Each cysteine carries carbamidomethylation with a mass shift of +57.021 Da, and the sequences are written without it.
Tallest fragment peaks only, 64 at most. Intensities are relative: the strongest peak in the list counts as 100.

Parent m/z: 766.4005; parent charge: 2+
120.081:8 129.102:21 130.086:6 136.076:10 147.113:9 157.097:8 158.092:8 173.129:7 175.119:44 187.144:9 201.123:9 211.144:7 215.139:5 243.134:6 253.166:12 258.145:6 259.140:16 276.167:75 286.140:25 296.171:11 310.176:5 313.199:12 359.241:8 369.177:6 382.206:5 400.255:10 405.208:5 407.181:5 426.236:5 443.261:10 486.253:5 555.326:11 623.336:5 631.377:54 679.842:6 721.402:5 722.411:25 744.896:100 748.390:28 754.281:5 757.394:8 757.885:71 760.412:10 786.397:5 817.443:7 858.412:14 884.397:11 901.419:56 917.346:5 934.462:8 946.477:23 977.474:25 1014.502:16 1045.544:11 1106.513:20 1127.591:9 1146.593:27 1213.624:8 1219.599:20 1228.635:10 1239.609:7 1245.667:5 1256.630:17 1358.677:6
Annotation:
175.119	y1
276.167	y2
405.208	y3
631.377	y5
817.443	y7
977.474	y8
1106.513	y9
1219.599	y10
157.097	b1
313.199	b2
555.326	b4
786.397	b6
901.419	b7
1014.502	b8
1127.591	b9
1256.630	b10
158.092	y1-NH3
259.140	y2-NH3
1358.677	y11-NH3
679.842	y11-NH3^2
296.171	b2-NH3
884.397	b7-NH3
1239.609	b10-NH3
129.102	a1
1228.635	a10
757.394	precursor-H2O^2
757.885	precursor-NH3^2
215.139	internal LE-CO
243.134	internal LE
ID: (carb)-LRLECADLLETR, probability 99%
Mods: carbamylation on the N-terminus | Chemical formula: C63H110N20O22S | Precursor error: +2.6 ppm | Intensity explained: 56% | Protein match: Aspartate--tRNA ligase, mitochondrial (DARS2, Q6PI48) | Location: 455-466 | Taxon: Homo sapiens | Measured neutral mass: 1530.786 Da

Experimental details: Derived from Homo sapiens. Sample details: clinical group: histologically normal; time: adult; material: CD4+ T cells; extract: basic reversed-phase peptide fractionation; method: basic reversed-phase fractionation, LTQ Orbitrap Elite; fraction: 09. Protease for the digest: trypsin. Dissociation method: HCD.